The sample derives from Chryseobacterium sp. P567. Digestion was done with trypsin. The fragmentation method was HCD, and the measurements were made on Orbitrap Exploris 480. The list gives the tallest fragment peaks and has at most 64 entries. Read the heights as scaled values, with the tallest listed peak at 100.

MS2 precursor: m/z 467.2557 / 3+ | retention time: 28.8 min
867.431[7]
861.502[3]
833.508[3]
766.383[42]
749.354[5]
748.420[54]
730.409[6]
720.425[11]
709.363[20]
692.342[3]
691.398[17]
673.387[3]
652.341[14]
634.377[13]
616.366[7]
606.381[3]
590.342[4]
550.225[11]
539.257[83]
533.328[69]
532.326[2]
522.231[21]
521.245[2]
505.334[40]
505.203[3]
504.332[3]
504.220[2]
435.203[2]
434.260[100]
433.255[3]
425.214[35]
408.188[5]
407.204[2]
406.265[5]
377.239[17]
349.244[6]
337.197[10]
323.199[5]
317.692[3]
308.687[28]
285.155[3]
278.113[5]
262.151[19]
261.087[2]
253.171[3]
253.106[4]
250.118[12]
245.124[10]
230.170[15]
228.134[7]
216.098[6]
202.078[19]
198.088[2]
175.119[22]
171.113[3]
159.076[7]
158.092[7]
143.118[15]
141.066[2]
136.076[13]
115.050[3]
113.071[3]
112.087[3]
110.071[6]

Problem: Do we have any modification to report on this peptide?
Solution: Yes (a TMT 6/10/11-plex tag on the N-terminus).

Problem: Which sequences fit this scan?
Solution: [TMT6plex]-FGVTGGLNYSR
Confidence: almost certain

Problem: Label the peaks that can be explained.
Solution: {"imm. R-NH3": 112.087, "int GG": 115.050, "imm. Y": 136.076, "int TG-H2O": 141.066, "int GL-CO": 143.118, "y1-NH3": 158.092, "int TG": 159.076, "int GL": 171.113, "y1": 175.119, "int TGG-H2O": 198.088, "int TGG": 216.098, "int LN": 228.134, "cleaved tag": 230.170, "y2-NH3": 245.124, "int NY-CO": 250.118, "y2": 262.151, "int NY": 278.113, "int GLN": 285.155, "a1": 349.244, "b1": 377.239, "a2": 406.265, "y3-H2O": 407.204, "y3-NH3": 408.188, "y3": 425.214, "b2": 434.260, "a3": 505.334, "y4-H2O": 521.245, "y4-NH3": 522.231, "b3": 533.328, "y4": 539.257, "a4": 606.381, "b4-H2O": 616.366, "b4": 634.377, "y5": 652.341, "b5-H2O": 673.387, "b5": 691.398, "y6-NH3": 692.342, "y6": 709.363, "a6": 720.425, "b6-H2O": 730.409, "b6": 748.420, "y7-NH3": 749.354, "y7": 766.383, "a7": 833.508, "b7": 861.502, "y8": 867.431}

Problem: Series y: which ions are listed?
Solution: y1, y2, y3, y4, y5, y6, y7 and y8.

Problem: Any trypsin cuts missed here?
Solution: The peptide contains none.